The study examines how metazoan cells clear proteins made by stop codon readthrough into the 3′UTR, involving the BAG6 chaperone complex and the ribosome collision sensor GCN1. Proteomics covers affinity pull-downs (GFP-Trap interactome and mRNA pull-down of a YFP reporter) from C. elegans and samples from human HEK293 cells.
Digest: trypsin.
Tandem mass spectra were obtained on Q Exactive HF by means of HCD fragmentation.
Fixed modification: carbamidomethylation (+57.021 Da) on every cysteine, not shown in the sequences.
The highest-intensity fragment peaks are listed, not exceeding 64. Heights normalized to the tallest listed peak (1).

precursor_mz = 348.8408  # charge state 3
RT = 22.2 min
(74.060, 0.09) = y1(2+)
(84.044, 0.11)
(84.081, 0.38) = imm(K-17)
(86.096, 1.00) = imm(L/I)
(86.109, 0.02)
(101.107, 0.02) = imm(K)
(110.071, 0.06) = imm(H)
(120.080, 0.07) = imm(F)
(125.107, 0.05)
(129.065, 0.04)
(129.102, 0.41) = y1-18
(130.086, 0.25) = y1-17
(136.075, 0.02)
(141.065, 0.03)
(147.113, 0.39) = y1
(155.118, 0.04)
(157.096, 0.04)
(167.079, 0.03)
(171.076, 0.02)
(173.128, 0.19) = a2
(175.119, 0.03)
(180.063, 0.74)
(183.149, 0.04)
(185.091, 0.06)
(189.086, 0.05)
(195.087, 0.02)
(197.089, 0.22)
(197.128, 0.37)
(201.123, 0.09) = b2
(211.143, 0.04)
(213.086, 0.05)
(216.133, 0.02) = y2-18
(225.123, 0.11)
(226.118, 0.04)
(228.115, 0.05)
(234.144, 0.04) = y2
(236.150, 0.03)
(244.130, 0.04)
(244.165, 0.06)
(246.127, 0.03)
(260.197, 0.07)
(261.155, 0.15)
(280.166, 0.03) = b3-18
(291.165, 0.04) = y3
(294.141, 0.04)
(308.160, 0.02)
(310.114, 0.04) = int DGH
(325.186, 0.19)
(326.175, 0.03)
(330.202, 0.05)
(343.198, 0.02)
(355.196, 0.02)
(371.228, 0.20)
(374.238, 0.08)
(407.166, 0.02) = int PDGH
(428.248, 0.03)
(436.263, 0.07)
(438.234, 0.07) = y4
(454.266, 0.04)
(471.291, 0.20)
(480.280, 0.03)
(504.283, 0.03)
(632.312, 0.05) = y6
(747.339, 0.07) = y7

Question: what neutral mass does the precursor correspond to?
By the relation M = (m/z − 1.00728) × 3, M is 1043.501 Da.

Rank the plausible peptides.
LSPDGHFGSK, 0.99

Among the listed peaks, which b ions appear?
b2.